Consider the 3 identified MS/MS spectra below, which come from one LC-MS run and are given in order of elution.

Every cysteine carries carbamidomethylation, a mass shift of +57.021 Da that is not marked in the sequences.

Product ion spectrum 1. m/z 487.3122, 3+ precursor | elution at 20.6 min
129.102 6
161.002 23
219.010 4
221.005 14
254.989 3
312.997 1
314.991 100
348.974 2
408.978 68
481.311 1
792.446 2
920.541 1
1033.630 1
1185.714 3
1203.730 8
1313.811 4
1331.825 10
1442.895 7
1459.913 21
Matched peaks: 792.446 [y7], 920.541 [y8 +K], 1033.630 [y9 +L], 1203.730 [y11 +AV], 1331.825 [y12 +K], 129.102 [b2(2+) +KK], 1185.714 [b11], 1313.811 [b12 +K], 1459.913 [precursor]
Proposed sequence: KKAVLKGVHSHKK
How sure: highly likely
Lower-ranked matches: none
Molecular formula: C66H118N22O15; Precursor mass error: +0.0 ppm; Bond coverage: 7 of 12; Protein match: Large ribosomal subunit protein uL23 (RPL23A, P62750); Protein's organism: Homo sapiens

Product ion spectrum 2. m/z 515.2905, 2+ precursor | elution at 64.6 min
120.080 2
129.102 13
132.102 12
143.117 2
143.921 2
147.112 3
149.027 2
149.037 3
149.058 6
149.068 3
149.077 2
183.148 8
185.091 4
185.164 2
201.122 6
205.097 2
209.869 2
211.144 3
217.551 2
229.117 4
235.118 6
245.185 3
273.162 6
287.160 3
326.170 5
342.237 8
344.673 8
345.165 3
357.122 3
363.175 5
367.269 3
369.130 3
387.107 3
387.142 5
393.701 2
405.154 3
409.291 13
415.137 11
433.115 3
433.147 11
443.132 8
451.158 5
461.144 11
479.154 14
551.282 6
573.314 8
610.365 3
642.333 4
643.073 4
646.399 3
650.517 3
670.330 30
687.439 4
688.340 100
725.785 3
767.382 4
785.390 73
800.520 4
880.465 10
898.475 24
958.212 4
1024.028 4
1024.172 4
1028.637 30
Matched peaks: 132.102 [y1 +L], 245.185 [y2 +L], 342.237 [y3 +P], 235.118 [b2 +HP], 363.175 [b3 +Q], 573.314 [b5 +PI], 287.160 [b5(2+)], 688.340 [b6 +D], 344.673 [b6(2+)], 785.390 [b7 +P], 898.475 [b8 +L], 345.165 [b3-18], 670.330 [b6-18], 767.382 [b7-18], 880.465 [b8-18], 183.148 [int(PI-28)], 201.122 [int(ID-28)], 211.144 [int(PI)], 229.117 [int(ID)], 326.170 [int(PID)], 551.282 [int(PQPID)]
Proposed sequence: HPQPIDPLL
How sure: highly likely
Lower-ranked matches: none
Molecular formula: C48H76N12O13; Precursor mass error: +0.9 ppm; Bond coverage: 6 of 8; Protein match: Cullin-associated NEDD8-dissociated protein 1 (CAND1, Q86VP6); Protein's organism: Homo sapiens

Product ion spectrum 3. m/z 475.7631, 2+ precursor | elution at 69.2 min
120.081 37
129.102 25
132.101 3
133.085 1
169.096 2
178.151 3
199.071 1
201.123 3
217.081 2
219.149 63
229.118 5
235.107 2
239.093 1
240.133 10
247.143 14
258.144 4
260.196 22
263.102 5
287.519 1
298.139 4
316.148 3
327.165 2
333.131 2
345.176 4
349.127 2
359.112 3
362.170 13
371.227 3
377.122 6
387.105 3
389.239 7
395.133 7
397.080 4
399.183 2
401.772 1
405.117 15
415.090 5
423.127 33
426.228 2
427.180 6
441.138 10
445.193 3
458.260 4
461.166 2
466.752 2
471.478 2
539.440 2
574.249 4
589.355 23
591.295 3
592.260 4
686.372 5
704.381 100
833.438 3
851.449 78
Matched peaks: 132.101 [y1 +L], 260.196 [y2 +K], 389.239 [y3 +E], 589.355 [y5 +LS], 704.381 [y6 +D], 851.449 [y7 +F], 426.228 [y7(2+)], 247.143 [b2 +VF], 362.170 [b3 +D], 371.227 [y3-18], 458.260 [y4-18], 686.372 [y6-18], 833.438 [y7-18], 219.149 [a2], 466.752 [precursor-18(2+)], 199.071 [int(SE-18)], 201.123 [int(LS)], 217.081 [int(SE)], 229.118 [int(DL)], 235.107 [int(FD-28)], 240.133 [int(EK-18)], 258.144 [int(EK)], 263.102 [int(FD)], 298.139 [int(DLS-18)], 316.148 [int(DLS)], 327.165 [int(SEK-18)], 345.176 [int(SEK)], 445.193 [int(DLSE)], 120.081 [imm(F)]
Proposed sequence: VFDLSEKL
How sure: highly likely
Lower-ranked matches: none
Molecular formula: C44H71N9O14; Precursor mass error: -0.4 ppm; Bond coverage: 6 of 7; Protein match: COP9 signalosome complex subunit 5 (COPS5, Q92905); Protein's organism: Homo sapiens

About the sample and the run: The origin of the sample is Homo sapiens. No protease was used to prepare these peptides. Instrument: Orbitrap Fusion Lumos.